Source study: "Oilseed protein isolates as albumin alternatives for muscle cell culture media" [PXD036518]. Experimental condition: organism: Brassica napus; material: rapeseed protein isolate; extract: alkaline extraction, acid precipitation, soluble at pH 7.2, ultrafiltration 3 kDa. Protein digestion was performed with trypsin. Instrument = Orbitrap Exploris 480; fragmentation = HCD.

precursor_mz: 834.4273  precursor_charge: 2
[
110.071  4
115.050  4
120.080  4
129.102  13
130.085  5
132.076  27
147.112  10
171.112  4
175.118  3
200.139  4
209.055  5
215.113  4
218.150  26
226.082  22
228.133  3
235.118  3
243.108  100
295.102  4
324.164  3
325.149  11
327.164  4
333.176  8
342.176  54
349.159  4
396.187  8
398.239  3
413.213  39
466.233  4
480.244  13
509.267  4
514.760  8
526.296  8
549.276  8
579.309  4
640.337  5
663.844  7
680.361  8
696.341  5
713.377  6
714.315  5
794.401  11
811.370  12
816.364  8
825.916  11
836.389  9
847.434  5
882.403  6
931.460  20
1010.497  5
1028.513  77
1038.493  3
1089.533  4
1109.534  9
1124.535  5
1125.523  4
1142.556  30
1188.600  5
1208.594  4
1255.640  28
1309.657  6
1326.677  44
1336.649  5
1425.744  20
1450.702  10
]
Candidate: NQVALNPHNTVFDAK (confident)
Modifications: none
Precursor error: -1.6 ppm
Matched intensity: 86%
Measured neutral mass: 1666.840 Da
Ion assignments:
- y1, 147.11
- y2, 218.15
- y3, 333.18
- y4, 480.24
- y5, 579.31
- y6, 680.36
- y7, 794.40
- y8, 931.46
- y8^2, 466.23
- y9, 1028.51
- y9^2, 514.76
- y10, 1142.56
- y11, 1255.64
- y12, 1326.68
- y12^2, 663.84
- y13, 1425.74
- y13^2, 713.38
- b2, 243.11
- b3, 342.18
- b4, 413.21
- b5, 526.30
- b6, 640.34
- b10, 1089.53
- b11, 1188.60
- b13, 1450.70
- y1-18, 129.10
- y1-17, 130.09
- y2-18, 200.14
- y9-18, 1010.50
- y10-18, 1124.54
- y10-17, 1125.52
- y12-17, 1309.66
- b2-17, 226.08
- b3-18, 324.16
- b3-17, 325.15
- b4-17, 396.19
- b5-17, 509.27
- a2, 215.11
- precursor-17^2, 825.92
- VA internal, 171.11
- QV internal, 228.13
- PH internal, 235.12
- NPH internal, 349.16
- VALN internal, 398.24
- PHNTV internal, 549.28
- PHNTVF internal, 696.34
- Imm-H, 110.07
- Imm-F, 120.08